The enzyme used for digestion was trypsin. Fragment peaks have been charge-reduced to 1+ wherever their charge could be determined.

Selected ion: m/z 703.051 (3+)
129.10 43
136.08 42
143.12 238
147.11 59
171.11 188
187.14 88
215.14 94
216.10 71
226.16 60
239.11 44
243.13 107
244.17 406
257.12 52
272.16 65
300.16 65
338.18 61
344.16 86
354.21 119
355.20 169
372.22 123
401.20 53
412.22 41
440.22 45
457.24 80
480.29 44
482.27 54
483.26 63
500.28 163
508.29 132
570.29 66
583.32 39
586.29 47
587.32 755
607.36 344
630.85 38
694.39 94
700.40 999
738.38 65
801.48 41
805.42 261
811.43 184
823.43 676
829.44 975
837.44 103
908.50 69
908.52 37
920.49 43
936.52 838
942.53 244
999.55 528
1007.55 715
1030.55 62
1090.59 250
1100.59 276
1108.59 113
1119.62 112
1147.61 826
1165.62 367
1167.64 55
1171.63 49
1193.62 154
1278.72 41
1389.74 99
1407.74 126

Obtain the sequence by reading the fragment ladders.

A neutral mass of 2106.131 Da follows from the precursor at m/z 703.051 with charge 3+.

We read the y series from the C-terminus, starting from water plus a proton (19.018):
y1 147.11: +128.09 = K
y2 244.17: +97.06 = P
y3 372.22: +128.05 = Q
y4 500.28: +128.06 = Q
y5 587.32: +87.04 = S
y6 700.40: +113.08 = L/I
y7 829.44: +129.04 = E
y8 942.53: +113.09 = L/I
y9 999.55: +57.02 = G
y10 1100.59: +101.04 = T
y11 1171.63: +71.04 = A
Difference between MH+ and the last y ion: 935.51 = a gap of unknown composition

b series, read from the N-terminus, starting from a proton (1.007):
b2 171.11: +170.10 = possibly A + V, or G + L/I
b? 508.29: +337.18 = a gap of unknown composition
b? 607.36: +99.07 = V
b? 694.39: +87.03 = S
b? 823.43: +129.04 = E
b? 936.52: +113.09 = L/I
b? 1007.55: +71.03 = A
b? 1108.59: +101.04 = T
b? 1165.62: +57.03 = G
b? 1278.72: +113.10 = L/I

What the steps support is <gap 170.10><gap 337.18>VSELATGLELSQQPK; they leave the rest open. I and L are not distinguished.

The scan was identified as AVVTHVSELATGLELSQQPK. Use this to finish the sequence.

Gap 170.10 -> AV (170.106)
Gap 337.18 -> VTH (337.175)
Calculated mass 2106.132 Da; observed 2106.131 Da.

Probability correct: 99%
Labelled peaks: 147.11: y1 +K | 244.17: y2 +P | 372.22: y3 +Q | 500.28: y4 +Q | 587.32: y5 +S | 700.40: y6 +L | 829.44: y7 +E | 942.53: y8 +L | 999.55: y9 +G | 1100.59: y10 +T | 1171.63: y11 +A | 171.11: b2 +AV | 508.29: b5 +VTH | 607.36: b6 +V | 694.39: b7 +S | 823.43: b8 +E | 412.22: b8++ | 936.52: b9 +L | 1007.55: b10 +A | 1108.59: b11 +T | 1165.62: b12 +G | 583.32: b12++ | 1278.72: b13 +L | 1407.74: b14 +E | 129.10: y1-H2O | 226.16: y2-H2O | 354.21: y3-H2O | 355.20: y3-NH3 | 482.27: y4-H2O | 483.26: y4-NH3 | 570.29: y5-NH3 | 811.43: y7-H2O | 805.42: b8-H2O | 1090.59: b11-H2O | 1147.61: b12-H2O | 630.85: b13-H2O++ | 1389.74: b14-H2O | 143.12: a2 | 480.29: a5 | 908.52: a9 | 215.14: EL-CO internal | 216.10: SQ internal | 239.11: TH internal | 243.13: EL internal | 257.12: QQ internal | 272.16: TGL internal | 300.16: GLE internal | 338.18: VTH internal | 344.16: SQQ internal | 401.20: SELA internal | 457.24: LSQQ internal